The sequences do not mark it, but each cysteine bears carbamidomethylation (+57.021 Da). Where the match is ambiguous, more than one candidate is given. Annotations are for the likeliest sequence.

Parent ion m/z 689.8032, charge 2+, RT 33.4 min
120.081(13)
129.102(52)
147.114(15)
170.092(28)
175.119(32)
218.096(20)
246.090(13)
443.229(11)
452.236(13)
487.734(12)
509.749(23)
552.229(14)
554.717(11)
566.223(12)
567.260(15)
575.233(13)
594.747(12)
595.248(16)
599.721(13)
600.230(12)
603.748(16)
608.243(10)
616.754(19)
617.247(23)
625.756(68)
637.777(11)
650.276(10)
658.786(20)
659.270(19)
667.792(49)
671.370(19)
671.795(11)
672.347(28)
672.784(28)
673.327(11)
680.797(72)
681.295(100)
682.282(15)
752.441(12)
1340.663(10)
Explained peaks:
- 147.114: y1 +K
- 752.441: y6
- 509.749: y8++ +D[Cation:Ca]I
- 567.260: y9++ +D
- 246.090: b2 +NM
- 566.223: b9++
- 616.754: b10++ +T
- 129.102: y1-H2O
- 608.243: b10-NH3++
- 218.096: a2
- 680.797: parent-H2O++
- 681.295: parent-NH3++
Suggested sequence: NMDDIKNVYTK + a calcium ion in place of two protons (+37.947 Da) (site open), 90%

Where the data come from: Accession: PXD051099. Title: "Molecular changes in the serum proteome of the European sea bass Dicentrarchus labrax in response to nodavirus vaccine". Sample source (organism): Dicentrarchus labrax. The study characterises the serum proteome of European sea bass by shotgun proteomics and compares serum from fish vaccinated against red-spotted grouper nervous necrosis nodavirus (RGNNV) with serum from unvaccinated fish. The sample: material: blood serum. Protease for the digest: trypsin. Analysis was carried out on Orbitrap Exploris 480.